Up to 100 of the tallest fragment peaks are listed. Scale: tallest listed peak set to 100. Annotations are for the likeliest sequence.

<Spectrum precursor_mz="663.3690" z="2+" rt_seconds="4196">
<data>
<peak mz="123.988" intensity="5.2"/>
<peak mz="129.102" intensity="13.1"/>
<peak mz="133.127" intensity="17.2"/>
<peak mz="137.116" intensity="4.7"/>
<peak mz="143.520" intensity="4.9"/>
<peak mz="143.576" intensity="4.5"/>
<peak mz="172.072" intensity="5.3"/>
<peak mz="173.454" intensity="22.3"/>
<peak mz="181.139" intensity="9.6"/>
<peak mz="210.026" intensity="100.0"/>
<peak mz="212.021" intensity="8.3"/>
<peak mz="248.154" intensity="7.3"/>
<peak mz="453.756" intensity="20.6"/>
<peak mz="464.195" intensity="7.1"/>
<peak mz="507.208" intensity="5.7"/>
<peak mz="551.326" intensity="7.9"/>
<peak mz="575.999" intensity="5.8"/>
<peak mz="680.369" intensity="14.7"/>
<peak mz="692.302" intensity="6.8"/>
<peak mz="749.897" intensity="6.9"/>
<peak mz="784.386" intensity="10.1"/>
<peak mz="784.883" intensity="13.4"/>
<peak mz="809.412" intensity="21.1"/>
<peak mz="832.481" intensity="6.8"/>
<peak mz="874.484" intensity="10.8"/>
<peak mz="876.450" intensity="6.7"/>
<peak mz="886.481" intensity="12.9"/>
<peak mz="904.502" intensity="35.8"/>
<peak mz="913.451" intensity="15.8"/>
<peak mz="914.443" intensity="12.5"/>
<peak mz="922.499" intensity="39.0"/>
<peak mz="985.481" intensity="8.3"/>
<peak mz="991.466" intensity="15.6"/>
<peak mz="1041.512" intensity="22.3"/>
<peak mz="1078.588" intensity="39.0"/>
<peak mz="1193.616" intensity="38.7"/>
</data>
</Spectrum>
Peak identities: 181.14 [y1] | 551.33 [y4] | 680.37 [y5] | 809.41 [y6] | 922.50 [y7] | 1078.59 [y9] | 1193.62 [y10] | 248.15 [b2]
Assignment: K[+4.0251]DGVLEEQIER[+6.0201]
ID confidence: 0.99
Modified residues: a SILAC label on K1 and a heavy SILAC label on R11
Chemical formula: C49[13C]6H90[2H]4N16O21
Error: +0.2 ppm
Cleavages seen: 7 of 10
Species: Homo sapiens
Neutral mass: 1324.723 Da

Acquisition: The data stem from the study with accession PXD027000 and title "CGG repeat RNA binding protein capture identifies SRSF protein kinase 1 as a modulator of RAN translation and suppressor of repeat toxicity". The sample was obtained from Homo sapiens. The sample: strain: HEK293T; material: cells; extract: FLAG pull-down of PP7-tagged RNA. Digested with trypsin. Spectra were recorded on Orbitrap Fusion using HCD fragmentation.